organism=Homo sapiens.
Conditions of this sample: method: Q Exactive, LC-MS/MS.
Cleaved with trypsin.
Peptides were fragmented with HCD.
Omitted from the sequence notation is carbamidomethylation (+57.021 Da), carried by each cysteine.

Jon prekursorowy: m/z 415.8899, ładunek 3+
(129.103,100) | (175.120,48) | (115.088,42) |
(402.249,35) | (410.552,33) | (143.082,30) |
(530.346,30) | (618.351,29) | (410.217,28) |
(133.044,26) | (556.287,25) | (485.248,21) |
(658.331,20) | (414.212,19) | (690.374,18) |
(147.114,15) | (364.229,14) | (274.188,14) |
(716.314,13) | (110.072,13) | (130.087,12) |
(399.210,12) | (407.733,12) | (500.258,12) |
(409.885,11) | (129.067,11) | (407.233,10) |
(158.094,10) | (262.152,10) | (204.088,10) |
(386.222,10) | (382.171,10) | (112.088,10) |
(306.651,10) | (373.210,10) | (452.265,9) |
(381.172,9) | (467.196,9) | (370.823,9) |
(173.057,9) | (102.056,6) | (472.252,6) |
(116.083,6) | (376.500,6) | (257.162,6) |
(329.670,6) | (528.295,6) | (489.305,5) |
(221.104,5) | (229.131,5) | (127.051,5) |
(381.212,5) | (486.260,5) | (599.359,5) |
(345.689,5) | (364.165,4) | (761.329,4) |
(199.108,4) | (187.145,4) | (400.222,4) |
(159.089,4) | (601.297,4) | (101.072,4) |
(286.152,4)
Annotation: 101.072 [Q immonium], 102.056 [a1], 112.088 [R-NH3 immonium], 133.044 [C(cam) immonium], 158.094 [y1-NH3], 175.120 [y1], 257.162 [y2-NH3], 274.188 [y2], 286.152 [b2], 345.689 [y5^2], 381.212 [y6^2], 386.222 [a3], 402.249 [y3], 409.885 [parent-H2O^3], 410.217 [parent-NH3^3], 410.552 [parent-NH3^3 M+1], 414.212 [b3], 485.248 [b4], 528.295 [a5], 530.346 [y4], 556.287 [b5], 690.374 [y5], 716.314 [b6]
Call: ERQAACKQVR
Conf.: confident
Share of listed intensity explained: 43% | Cleavages seen: 8 of 9 | From protein: Myosin-9 (MYH9, P35579) | Residues whose order the peaks leave open: E1-R2